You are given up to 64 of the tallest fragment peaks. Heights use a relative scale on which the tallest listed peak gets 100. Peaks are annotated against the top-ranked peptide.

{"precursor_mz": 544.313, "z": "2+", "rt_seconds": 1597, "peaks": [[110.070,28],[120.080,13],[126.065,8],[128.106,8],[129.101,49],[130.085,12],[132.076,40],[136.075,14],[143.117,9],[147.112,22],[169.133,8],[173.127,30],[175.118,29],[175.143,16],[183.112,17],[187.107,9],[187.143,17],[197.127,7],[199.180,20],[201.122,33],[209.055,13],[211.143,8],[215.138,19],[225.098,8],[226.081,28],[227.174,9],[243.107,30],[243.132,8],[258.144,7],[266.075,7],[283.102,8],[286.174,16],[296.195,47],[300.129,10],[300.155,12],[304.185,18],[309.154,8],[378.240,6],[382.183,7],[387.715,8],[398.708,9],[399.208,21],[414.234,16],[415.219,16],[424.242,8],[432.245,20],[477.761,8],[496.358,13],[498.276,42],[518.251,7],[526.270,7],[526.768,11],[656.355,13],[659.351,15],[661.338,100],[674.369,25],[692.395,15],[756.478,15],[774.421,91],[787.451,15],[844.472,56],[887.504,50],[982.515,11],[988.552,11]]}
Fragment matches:
110.070 → imm H
136.075 → imm Y
173.127 → a2
175.118 → y1
183.112 → b2-H2O
187.107 → int(VS)
187.143 → int(TI-CO)
197.127 → int(TI-H2O)
199.180 → int(IL-CO)
201.122 → b2
215.138 → int(TI)
225.098 → int(SH)
227.174 → int(IL)
296.195 → b3-H2O
382.183 → y3-NH3
387.715 → y6++
399.208 → y3
498.276 → y4
661.338 → y5
774.421 → y6
887.504 → y7
988.552 → y8
Ranking:
1) VTILYVSHR: 99%
PTMs: none | Chemical formula: C50H82N14O13 | Share of listed intensity explained: 49% | Backbone bonds with an ion: 7 of 8 | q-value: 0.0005 | Source protein: ABC transporter related (Fjoh_2622, A5FGL8) | Position in protein: 374-382 | Observed mass: 1086.611 Da | Stretches of unproven order: S7-H8

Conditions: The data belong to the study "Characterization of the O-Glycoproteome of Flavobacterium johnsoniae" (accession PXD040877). The sample comes from Flavobacterium johnsoniae UW101. Digestion: trypsin. Instrument = Orbitrap Fusion Lumos.